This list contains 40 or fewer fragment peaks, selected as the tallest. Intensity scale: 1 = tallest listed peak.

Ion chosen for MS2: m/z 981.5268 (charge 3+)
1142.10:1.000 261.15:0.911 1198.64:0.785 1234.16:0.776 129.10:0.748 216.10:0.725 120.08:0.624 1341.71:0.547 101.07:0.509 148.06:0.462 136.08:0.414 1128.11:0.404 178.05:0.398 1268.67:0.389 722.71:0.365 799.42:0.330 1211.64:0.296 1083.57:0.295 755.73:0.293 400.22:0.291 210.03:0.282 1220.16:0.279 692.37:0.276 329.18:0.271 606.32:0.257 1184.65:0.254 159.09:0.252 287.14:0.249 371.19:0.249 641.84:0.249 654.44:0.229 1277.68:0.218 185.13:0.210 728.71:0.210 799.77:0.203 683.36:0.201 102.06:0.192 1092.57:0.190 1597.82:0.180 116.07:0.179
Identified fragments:
- b(20)²⁺, 1142.10
- y(2), 261.15
- b(21)²⁺, 1198.64
- b(22)²⁺, 1234.16
- internal SQ, 216.10
- b(24)²⁺, 1341.71
- Imm-Q, 101.07
- y(1), 148.06
- b(23)-H2O²⁺, 1268.67
- b(14)²⁺, 799.42
- b(10), 1211.64
- b(19)-H2O²⁺, 1083.57
- internal LASQ, 400.22
- b(12)²⁺, 692.37
- internal SQL, 329.18
- b(10)²⁺, 606.32
- internal ASQ, 287.14
- y(3)-H2O, 371.19
- b(11)²⁺, 641.84
- b(23)²⁺, 1277.68
- internal LA, 185.13
- b(12)-H2O²⁺, 683.36
- Imm-E, 102.06
- b(19)²⁺, 1092.57
- b(14), 1597.82
Peptide call: KQRLQAELEDATVDLERSTVLASQLE
Conf.: probable, 90%
PTMs: none | Bonds covered: 11 of 25 | Neutral mass: 2941.559 Da | Stretches of unproven order: K1-D10, V13-D14, L15-T19

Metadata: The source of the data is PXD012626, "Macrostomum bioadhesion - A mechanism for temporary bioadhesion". Derived from Macrostomum lignano. Experimental condition: strain: DV1; material: tail tissue; extract: deglycosylated. Proteolytic enzyme: Lys-N. Instrument: Q Exactive (fragmentation by HCD).